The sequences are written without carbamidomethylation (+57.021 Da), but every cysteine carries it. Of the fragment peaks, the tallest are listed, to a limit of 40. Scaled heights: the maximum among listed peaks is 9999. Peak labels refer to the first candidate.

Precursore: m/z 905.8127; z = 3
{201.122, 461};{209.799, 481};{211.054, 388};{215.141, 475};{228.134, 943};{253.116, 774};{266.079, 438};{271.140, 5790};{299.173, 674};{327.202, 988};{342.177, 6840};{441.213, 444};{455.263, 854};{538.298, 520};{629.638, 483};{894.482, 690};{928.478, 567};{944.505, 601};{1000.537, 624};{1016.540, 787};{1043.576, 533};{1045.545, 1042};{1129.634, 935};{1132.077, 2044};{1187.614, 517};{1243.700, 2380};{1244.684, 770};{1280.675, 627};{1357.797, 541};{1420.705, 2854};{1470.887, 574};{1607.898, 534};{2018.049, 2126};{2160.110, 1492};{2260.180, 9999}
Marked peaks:
- y8, 944.51
- y9 +V, 1043.58
- y11 +LS, 1243.70
- y16(2+), 894.48
- y18 +TE, 2018.05
- y20 +AA, 2160.11
- y22(2+) +IT, 1187.61
- b2 +[+43.0058]-IN, 271.14
- b3 +A, 342.18
- b4 +I, 455.26
- b9, 928.48
- y18-18(2+), 1000.54
- b5-18, 538.30
- internal LS, 201.12
- internal IT, 215.14
- internal NAI, 299.17
Putative IDs: {"[+43.0058]-INAITAATEASCLILSVDETIKNPK": "40%"}
Observed mass: 2714.416 Da

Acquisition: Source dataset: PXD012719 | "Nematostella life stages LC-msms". Species of origin: Nematostella vectensis. Enzyme: trypsin. The instrument in this experiment was Q Exactive. Fragment peaks have been charge-reduced to 1+ wherever their charge could be determined.